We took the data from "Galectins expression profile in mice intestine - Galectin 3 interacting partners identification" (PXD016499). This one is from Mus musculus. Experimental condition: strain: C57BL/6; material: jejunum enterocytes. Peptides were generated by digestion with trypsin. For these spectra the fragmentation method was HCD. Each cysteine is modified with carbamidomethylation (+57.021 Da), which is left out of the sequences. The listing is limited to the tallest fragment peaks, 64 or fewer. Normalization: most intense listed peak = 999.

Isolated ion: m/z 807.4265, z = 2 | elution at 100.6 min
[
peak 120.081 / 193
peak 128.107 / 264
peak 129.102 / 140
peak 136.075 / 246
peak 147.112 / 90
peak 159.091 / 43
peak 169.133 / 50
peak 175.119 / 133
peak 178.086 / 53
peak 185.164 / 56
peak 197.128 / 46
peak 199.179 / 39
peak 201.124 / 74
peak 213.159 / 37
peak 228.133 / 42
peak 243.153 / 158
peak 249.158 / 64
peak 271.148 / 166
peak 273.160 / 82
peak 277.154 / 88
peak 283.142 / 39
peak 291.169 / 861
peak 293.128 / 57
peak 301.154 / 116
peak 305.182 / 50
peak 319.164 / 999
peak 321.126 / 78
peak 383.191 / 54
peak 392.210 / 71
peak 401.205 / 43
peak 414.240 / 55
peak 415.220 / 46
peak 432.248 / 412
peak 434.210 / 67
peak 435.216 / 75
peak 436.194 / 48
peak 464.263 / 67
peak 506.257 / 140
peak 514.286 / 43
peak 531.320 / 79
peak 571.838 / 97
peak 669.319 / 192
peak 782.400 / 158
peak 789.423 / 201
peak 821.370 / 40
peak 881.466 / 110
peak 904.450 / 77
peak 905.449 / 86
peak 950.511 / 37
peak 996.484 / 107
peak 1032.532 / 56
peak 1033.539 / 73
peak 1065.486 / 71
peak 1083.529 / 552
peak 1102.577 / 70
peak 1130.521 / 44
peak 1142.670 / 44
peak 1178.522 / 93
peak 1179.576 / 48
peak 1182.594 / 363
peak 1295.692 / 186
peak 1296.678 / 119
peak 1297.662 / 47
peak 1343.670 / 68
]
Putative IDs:
1. (ac)-LYLVSDVLYNSSAK - 60%
Neutral mass: 1612.838 Da
What each peak is: 128.107 (a1); 129.102 (y1-H2O); 136.075 (imm Y); 147.112 (y1); 185.164 (internal LV-CO); 201.124 (y2-NH3); 213.159 (internal LV); 249.158 (internal YL-CO); 277.154 (internal YL); 291.169 (a2); 301.154 (b2-H2O); 305.182 (y3); 319.164 (b2); 383.191 (y7-NH3²⁺); 392.210 (y4); 414.240 (b3-H2O); 415.220 (internal LVSD); 432.248 (b3); 506.257 (y5); 531.320 (b4); 669.319 (y6); 782.400 (y7); 881.466 (y8); 996.484 (y9); 1083.529 (y10); 1182.594 (y11); 1295.692 (y12)